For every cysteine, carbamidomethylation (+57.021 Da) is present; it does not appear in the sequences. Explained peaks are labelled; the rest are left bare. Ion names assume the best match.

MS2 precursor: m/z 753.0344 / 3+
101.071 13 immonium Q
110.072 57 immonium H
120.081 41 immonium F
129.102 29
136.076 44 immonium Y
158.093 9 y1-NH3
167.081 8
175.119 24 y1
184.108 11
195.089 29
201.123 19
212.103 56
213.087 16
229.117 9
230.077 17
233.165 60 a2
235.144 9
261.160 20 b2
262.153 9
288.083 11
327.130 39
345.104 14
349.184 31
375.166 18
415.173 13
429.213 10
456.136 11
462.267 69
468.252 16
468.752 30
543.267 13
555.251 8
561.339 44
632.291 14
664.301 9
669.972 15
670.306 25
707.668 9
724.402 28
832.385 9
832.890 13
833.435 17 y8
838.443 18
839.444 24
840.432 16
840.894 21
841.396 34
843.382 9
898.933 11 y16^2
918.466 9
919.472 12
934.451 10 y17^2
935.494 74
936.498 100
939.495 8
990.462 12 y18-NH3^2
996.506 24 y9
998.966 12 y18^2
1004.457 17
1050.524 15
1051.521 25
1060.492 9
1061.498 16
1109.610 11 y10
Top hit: FIEAGQYN[Deamidated]SHLYGTSVQSVR
Estimated confidence: leaning
Other candidates: FIEAGQ[Deamidated]YNSHLYGTSVQSVR [doubtful]
Measured neutral mass: 2256.081 Da

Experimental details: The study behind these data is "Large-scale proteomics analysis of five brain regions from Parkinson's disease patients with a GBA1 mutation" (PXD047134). The sample originates from Homo sapiens. Recorded for this sample: material: brain tissue; clinical group: idiopathic Parkinson's disease. Cleavage enzyme: trypsin. The instrument in this experiment was Q Exactive HF; ions were fragmented by HCD.